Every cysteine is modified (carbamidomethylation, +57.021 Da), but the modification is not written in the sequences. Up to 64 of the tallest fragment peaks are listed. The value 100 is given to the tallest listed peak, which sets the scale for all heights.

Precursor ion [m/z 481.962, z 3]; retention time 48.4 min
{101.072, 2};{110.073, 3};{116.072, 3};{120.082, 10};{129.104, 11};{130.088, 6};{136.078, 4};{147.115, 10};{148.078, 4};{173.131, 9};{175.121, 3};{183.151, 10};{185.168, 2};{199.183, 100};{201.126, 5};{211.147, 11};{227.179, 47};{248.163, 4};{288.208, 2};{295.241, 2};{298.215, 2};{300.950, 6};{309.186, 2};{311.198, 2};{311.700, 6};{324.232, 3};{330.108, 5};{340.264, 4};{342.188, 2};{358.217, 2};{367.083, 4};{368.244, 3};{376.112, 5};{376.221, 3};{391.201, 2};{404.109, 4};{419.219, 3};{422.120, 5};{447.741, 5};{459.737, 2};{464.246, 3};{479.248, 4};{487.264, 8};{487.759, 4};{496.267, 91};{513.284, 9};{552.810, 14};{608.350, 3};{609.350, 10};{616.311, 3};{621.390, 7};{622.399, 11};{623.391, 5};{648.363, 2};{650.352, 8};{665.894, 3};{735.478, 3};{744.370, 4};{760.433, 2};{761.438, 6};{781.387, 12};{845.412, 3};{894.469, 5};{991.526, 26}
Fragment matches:
y1	147.115
y2	248.163
y3	376.221
y4	513.284
y5	650.352
y6	781.387
y6(2+)	391.201
y7	894.469
y7(2+)	447.741
y8	991.526
y8(2+)	496.267
y9(2+)	552.810
y10(2+)	609.350
y11(2+)	665.894
b2	227.179
b3	340.264
y1-H2O	129.104
y1-NH3	130.088
y2-NH3(2+)	116.072
y3-H2O	358.217
y8-H2O(2+)	487.264
y8-NH3(2+)	487.759
a2	199.183
int. LP-CO	183.151
int. LP	211.147
int. LLP	324.232
int. PLM	342.188
int. PLMH	479.248
int. PLMHH	616.311
int. PLMHHQ	744.370
Imm-Q	101.072
Imm-H	110.073
Ranked matches:
1. IILLPLMHHQTK: high, 99%
Mods: none | Cleavages seen: 11 of 11 | Protein's organism: Carnobacterium maltaromaticum | Observed mass: 1442.864 Da | Residues the ladder does not order: none

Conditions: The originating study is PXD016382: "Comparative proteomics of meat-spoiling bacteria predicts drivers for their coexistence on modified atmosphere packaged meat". Experimental condition: material: bacterial cells; medium: meat simulation medium; time: exponential growth phase. Enzymatic digestion was performed using trypsin. Data were collected with HCD fragmentation on Q Exactive HF-X.